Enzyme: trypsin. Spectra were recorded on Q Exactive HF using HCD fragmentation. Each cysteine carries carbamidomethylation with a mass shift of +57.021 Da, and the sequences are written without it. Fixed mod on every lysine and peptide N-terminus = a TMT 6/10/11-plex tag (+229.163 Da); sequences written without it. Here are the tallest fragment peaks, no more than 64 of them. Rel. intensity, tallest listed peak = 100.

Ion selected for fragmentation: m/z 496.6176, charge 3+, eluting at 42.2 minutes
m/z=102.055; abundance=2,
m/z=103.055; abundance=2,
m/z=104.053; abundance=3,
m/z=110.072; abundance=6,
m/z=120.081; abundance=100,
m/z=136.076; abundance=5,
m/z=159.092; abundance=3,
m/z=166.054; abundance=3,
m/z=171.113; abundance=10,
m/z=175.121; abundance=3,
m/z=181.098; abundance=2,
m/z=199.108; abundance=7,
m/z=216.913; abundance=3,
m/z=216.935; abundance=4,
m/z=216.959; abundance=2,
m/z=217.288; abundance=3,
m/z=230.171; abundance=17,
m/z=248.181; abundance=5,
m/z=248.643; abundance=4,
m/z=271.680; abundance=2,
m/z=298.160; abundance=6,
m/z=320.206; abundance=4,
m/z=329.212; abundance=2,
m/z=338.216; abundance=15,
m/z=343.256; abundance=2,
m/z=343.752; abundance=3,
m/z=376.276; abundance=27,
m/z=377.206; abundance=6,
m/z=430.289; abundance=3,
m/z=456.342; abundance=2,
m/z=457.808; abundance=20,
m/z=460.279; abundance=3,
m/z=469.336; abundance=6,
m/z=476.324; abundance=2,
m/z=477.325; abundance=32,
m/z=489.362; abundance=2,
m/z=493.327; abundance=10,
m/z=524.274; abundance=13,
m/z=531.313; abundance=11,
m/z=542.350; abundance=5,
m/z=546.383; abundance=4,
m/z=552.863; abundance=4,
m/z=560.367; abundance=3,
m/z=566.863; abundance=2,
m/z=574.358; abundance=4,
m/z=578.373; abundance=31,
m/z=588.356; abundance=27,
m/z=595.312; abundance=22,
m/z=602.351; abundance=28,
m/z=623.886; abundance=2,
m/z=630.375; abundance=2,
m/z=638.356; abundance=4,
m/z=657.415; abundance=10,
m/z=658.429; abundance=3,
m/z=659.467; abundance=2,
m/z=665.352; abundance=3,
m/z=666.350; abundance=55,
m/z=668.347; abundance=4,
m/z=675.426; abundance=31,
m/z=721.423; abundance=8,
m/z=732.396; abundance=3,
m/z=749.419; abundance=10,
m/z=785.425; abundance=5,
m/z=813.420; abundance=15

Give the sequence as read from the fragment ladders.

Precursor (3+) at m/z 496.6176: neutral mass 1486.831 Da.

The y-ion series, read from the C-terminus, with a start of 19.018 (water plus a proton):
y1 376.276: +357.258 = K(+229.16)
y2 477.325: +101.049 = T
y3 578.373: +101.048 = T
y4 675.426: +97.053 = P
The whole peptide (MH+) lies 812.41 above the last y ion, matching a gap, not read here

With a proton (1.007) as the starting point, the b ladder from the N-terminus reads:
b1 377.206: +376.199 = M(+15.99) with the terminal +229.16
b2 524.274: +147.068 = F
b3 595.312: +71.038 = A
b4 666.350: +71.038 = A
b5 813.420: +147.070 = F

Assigned peptide M[Oxidation]FAAFPTTK, theoretical mass 1486.826 Da.

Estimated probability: 99%
Ions assigned: F immonium (120.081), b(4) (666.350), y(2) (477.325), y(3) (578.373), y(4) (675.426), b(4)-CH4SO (602.351), y(1) (376.276), b(3) (595.312), tag ion (230.171), b(5) (813.420), y(4)(2+) (338.216), b(2) (524.274), b(3)-CH4SO (531.313), b(5)-CH4SO (749.419), int(PT-CO) (171.113), y(4)-H2O (657.415), int(PT) (199.108), b(1) (377.206), a(5) (785.425), a(4) (638.356), y(3)-H2O (560.367), M immonium (104.053), b(2)-CH4SO (460.279), int(PT-H2O) (181.098), y(4)-H2O(2+) (329.212)